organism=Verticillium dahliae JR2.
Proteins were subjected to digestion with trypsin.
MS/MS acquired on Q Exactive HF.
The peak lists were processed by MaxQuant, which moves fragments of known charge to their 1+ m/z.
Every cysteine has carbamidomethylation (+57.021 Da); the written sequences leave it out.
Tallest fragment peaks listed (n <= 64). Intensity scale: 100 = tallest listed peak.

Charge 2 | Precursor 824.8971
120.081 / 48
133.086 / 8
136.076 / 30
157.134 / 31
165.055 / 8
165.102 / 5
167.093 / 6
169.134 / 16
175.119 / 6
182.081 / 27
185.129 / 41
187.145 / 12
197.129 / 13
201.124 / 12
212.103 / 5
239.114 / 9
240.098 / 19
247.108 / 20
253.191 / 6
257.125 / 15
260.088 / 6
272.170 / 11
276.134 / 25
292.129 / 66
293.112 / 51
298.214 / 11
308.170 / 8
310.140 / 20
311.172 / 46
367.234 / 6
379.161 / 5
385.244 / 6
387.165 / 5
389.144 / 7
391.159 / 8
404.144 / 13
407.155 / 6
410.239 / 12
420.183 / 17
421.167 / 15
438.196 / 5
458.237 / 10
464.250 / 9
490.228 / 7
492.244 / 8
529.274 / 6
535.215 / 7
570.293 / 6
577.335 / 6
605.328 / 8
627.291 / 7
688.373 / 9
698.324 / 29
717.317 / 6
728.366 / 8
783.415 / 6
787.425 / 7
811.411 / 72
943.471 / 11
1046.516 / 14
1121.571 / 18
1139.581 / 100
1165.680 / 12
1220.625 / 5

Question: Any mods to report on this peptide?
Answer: No, none to report.

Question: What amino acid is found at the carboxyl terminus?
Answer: Tyrosine (Y).

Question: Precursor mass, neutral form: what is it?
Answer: 1647.780 Da, the result of (m/z minus 1.00728) times 2.

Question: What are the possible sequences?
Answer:
1) ALLSGYTVDGSFQQY, 99%

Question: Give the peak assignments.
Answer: 182.081 y1, 310.140 y2, 438.196 y3, 185.129 b2, 298.214 b3, 385.244 b4, 605.328 b6, 292.129 y2-H2O, 293.112 y2-NH3, 421.167 y3-NH3, 367.234 b4-H2O, 688.373 b7-H2O, 787.425 b8-H2O, 1046.516 b11-H2O, 157.134 a2, 577.335 a6, 260.088 internal-DGS, 407.155 internal-DGSF, 120.081 imm. F, 136.076 imm. Y

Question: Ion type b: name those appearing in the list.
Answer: b2, b3, b4 and b6.

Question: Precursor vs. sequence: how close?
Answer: Calc. m/z 824.8963, error +1.0 ppm.

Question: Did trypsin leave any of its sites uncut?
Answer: No site was missed.

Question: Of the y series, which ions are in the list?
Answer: y1, y2 and y3.